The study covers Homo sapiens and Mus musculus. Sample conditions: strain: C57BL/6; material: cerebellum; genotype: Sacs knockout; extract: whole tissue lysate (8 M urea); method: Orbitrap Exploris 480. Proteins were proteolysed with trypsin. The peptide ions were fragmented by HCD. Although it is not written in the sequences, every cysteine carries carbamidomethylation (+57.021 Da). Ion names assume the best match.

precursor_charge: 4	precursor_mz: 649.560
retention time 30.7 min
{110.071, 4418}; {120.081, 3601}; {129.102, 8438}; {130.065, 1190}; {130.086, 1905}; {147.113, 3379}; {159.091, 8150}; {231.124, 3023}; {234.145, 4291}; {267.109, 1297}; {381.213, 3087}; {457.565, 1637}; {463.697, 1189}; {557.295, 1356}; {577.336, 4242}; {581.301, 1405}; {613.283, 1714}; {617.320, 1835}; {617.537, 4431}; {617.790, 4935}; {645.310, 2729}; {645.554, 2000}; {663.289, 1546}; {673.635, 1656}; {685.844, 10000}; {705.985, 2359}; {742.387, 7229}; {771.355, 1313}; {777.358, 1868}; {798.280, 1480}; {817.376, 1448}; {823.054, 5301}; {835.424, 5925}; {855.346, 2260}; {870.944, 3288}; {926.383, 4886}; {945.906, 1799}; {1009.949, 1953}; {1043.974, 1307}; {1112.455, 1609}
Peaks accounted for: y1 at 147.113; y2 at 234.145; y3 at 381.213; y5 at 577.336; y7 at 835.424; y10++ at 617.320; y11++ at 685.844; y11+++ at 457.565; y12++ at 742.387; y13+++ at 557.295; y14++ at 870.944; y19+++ at 777.358; y20+++ at 823.054; y20++++ at 617.537; b7 at 855.346; b8 at 926.383; b8++ at 463.697; b9 at 1112.455; b10++ at 613.283; b16++ at 1009.949; b16+++ at 673.635; b17+++ at 705.985; y1-H2O at 129.102; y1-NH3 at 130.086; precursor-NH3++++ at 645.310; internal HE at 267.109; H immonium at 110.071; F immonium at 120.081; W immonium at 159.091; y20++++ iso1 at 617.790
Best candidate: KHEDESEAWLHRQNEEPVFSK 99%
Modified residues: none; Chemical formula: C113H167N33O38; Calculated mass: 2594.2150 Da; Explained intensity: 87%; Bond coverage: 13 of 20; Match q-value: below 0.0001; Neutral mass: 2594.211 Da